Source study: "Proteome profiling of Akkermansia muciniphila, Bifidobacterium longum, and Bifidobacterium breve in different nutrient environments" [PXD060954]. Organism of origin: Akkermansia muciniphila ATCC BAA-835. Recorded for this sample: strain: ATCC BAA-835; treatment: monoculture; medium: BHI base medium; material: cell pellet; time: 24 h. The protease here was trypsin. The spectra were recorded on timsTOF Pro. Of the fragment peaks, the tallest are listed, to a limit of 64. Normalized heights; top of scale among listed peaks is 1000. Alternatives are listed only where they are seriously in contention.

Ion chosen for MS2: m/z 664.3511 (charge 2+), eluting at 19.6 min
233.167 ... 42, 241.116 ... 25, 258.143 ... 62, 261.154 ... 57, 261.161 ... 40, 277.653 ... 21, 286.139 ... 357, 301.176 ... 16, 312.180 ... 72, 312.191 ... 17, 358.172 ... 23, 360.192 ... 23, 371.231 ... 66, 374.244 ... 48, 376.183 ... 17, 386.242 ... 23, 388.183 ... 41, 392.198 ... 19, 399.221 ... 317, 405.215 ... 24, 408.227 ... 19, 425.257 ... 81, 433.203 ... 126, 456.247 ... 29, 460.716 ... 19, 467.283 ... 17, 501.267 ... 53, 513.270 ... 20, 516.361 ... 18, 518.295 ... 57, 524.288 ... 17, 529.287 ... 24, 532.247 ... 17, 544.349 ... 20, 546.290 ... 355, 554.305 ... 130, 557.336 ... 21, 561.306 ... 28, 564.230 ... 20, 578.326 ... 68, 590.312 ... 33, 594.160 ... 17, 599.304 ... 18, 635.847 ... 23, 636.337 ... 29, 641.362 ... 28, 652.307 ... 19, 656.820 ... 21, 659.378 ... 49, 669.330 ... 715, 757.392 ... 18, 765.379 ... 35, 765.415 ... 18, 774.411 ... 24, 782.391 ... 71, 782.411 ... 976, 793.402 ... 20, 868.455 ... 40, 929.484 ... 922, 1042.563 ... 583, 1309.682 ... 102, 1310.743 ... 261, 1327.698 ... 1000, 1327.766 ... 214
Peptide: GDILFIDEIHR
Estimated probability: 99%
Calculated monoisotopic mass: 1326.6932 Da
Mass error: -4.2 ppm
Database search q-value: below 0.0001
Protein match: Holliday junction branch migration complex subunit RuvB (ruvB, B2UPI9)
Observed mass: 1326.688 Da
Order taken from the database: H10-R11
Matched peaks: precursor = 1327.698, y6 = 782.411, y7 = 929.484, y5 = 669.330, y8 = 1042.563, b3 = 286.139, b5 = 546.290, b4 = 399.221, y4 = 554.305, y3 = 425.257, y2 = 312.180, y9 2+ = 578.326, a4 = 371.231, a3 = 258.143, a5 = 518.295, b6 = 659.378, internal ILF = 374.244, internal LF = 261.161, y6-NH3 = 765.379, y7-H2O 2+ = 456.247, b6-H2O = 641.362, b7 = 774.411, y10 2+ = 635.847, y8-NH3 2+ = 513.270, y5-NH3 = 652.307, internal FID = 376.183